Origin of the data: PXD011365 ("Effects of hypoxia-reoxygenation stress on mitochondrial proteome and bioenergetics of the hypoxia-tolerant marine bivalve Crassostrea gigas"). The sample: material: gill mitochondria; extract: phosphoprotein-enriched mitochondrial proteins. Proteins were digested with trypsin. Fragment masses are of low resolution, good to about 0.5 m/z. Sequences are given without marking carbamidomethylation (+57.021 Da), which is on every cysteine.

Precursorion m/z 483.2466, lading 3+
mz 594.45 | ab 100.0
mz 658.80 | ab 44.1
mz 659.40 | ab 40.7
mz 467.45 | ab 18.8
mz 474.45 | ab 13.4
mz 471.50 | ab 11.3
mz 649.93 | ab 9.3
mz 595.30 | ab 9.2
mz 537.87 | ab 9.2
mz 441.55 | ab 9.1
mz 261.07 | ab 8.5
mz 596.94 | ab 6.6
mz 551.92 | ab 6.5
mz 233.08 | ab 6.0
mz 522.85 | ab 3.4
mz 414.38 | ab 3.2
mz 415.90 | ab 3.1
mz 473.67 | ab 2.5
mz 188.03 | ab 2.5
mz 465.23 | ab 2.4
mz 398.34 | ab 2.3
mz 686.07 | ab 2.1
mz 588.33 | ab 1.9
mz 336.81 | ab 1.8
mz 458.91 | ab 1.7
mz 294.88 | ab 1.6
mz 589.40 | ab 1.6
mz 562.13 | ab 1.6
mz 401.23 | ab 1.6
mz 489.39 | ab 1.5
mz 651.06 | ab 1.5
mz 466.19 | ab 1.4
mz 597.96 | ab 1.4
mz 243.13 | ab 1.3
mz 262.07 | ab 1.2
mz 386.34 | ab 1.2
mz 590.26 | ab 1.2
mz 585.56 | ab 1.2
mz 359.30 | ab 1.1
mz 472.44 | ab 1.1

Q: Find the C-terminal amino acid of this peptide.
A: Lysine [K].

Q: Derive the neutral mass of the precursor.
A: 1446.718 Da, calculated as (m/z − 1.00728) × 3.

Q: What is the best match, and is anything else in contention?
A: MELDELEVWRK (confident)

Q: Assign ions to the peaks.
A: {"233.08": "a2", "261.07": "b2", "415.90": "y6^2+", "471.50": "b8-H2O^2+ or y7-H2O^2+", "537.87": "y8^2+", "594.45": "y9^2+", "649.93": "y10-H2O^2+", "658.80": "y10^2+"}

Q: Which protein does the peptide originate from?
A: BSD domain-containing protein (A0A8W8HY89), residues 66 to 76; number of other genes with the same peptide: 4.

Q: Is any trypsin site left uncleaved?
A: The chain stayed uncut after R10, which makes 1.